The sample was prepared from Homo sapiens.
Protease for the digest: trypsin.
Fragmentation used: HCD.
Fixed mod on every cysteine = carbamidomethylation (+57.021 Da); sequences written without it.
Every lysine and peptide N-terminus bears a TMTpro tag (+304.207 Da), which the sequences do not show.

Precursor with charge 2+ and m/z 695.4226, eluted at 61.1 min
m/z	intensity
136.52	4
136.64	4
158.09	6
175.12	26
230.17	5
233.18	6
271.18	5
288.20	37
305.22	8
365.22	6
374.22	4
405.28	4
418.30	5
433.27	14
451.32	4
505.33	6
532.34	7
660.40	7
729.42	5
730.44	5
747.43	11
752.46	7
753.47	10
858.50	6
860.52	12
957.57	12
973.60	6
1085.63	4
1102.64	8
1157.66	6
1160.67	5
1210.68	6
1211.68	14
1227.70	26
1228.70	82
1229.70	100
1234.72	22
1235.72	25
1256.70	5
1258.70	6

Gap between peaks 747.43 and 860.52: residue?
Difference 113.09, in line with leucine or isoleucine (L/I) (residue mass 113.08).

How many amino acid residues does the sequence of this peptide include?
It has 9 residues.

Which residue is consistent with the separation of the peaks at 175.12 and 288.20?
Delta = 113.08; match: leucine or isoleucine (L/I) (residue mass 113.08).

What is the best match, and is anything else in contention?
QVQSLLELR
ID confidence: near certain, 99%

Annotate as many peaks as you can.
y2 (288.20), y1 (175.12), b1 (433.27), b5 (860.52), y8 (957.57), b4 (747.43), b7 (1102.64), whole tag (305.22), b2 (532.34), b3 (660.40), b6 (973.60), y7 (858.50), y1-NH3 (158.09), y2-NH3 (271.18), b4-H2O (729.42), y6 (730.44), b7-NH3 (1085.63), a1 (405.28)

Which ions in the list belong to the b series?
b1, b2, b3, b4, b5, b6 and b7.